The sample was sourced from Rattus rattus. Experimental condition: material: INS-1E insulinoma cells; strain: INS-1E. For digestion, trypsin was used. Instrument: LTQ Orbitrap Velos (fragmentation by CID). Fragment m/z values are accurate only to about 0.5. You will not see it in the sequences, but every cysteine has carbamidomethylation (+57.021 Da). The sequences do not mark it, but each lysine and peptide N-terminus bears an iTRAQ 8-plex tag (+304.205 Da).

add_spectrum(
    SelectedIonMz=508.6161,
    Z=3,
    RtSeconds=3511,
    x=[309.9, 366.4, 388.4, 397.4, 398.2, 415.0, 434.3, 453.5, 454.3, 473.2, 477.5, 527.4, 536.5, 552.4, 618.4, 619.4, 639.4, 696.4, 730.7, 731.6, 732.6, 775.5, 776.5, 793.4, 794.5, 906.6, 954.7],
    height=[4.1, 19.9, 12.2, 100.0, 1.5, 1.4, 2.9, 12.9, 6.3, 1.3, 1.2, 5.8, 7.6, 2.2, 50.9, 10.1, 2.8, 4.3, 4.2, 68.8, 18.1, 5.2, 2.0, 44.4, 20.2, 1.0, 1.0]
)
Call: EAIIPGSVYDR
Est. probability: 99%
Molecular formula: C61[13C]7H110N17[15N]O21 | Theoretical neutral mass: 1522.8298 Da | Explained intensity: 80% | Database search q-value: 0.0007 | Neutral mass: 1522.826 Da | Order not fixed by the main ion series: A2-I3, Y9-R11
Fragment ions: 552.4: y4, 639.4: y5, 696.4: y6, 793.4: y7, 397.4: y7²⁺, 434.3: b1, 309.9: b3²⁺, 731.6: b4, 366.4: b4²⁺, 536.5: b8²⁺, 775.5: y7-H2O, 388.4: y7-H2O²⁺, 527.4: b8-H2O²⁺, 453.5: y8²⁺ or y3, 732.6: b4 isotope, 794.5: y7 isotope